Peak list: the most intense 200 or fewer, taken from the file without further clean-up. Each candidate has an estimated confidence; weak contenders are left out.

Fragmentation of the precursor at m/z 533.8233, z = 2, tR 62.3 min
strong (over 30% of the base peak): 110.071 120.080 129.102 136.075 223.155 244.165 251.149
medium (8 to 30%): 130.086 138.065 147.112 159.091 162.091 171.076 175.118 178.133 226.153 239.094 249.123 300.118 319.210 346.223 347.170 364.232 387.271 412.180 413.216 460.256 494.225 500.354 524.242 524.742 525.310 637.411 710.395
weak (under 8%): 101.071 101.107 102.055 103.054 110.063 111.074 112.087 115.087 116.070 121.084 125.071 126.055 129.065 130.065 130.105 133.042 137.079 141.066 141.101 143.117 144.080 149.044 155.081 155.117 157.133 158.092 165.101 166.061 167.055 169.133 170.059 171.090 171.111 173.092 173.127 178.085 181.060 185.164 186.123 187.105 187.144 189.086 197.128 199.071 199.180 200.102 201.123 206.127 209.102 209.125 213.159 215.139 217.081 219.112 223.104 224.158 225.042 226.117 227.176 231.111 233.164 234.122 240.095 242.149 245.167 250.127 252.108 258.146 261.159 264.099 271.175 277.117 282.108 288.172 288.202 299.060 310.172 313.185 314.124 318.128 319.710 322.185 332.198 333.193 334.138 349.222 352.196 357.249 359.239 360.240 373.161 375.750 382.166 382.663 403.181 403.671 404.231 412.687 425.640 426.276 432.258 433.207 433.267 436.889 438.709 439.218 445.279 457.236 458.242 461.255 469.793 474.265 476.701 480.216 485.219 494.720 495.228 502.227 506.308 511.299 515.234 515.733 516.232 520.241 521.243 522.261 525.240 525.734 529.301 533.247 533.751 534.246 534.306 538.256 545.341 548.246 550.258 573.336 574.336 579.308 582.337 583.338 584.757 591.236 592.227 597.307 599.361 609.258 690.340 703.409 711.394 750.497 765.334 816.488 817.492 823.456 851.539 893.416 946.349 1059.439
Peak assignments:
m/z 147.11: y_1
m/z 244.17: y_2
m/z 357.25: y_3
m/z 703.41: y_6
m/z 816.49: y_7
m/z 251.15: b_2
m/z 364.23: b_3
m/z 511.30: b_4
m/z 582.34: b_5
m/z 710.40: b_6
m/z 129.10: y_1-H2O
m/z 130.09: y_1-NH3
m/z 226.15: y_2-H2O
m/z 346.22: b_3-H2O
m/z 223.16: a_2
m/z 525.31: parent-NH3++
m/z 313.19: internal AQI
m/z 332.20: internal IFA
m/z 347.17: internal FAQ
m/z 445.28: internal IIFA
m/z 460.26: internal IFAQ
m/z 101.07: imm. Q
m/z 101.11: imm. K
m/z 110.07: imm. H
m/z 120.08: imm. F
m/z 111.07: imm. H M+1
m/z 121.08: imm. F M+1
m/z 130.11: y_1-H2O M+1
m/z 224.16: a_2 M+1
m/z 245.17: y_2 M+1
m/z 583.34: b_5 M+1
m/z 711.39: b_6 M+1
m/z 817.49: y_7 M+1
Top candidate: HIIFAQIPK (confidence 99%)
Molecular formula: C52H83N13O11
Theoretical neutral mass: 1065.6335 Da
Precursor mass error: -1.4 ppm
Matched intensity: 38%
Bonds covered: 7 of 8
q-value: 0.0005
Order not fixed by the main ion series: H1-I2

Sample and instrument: Digestion: trypsin. MS/MS on Q Exactive, fragmentation by HCD.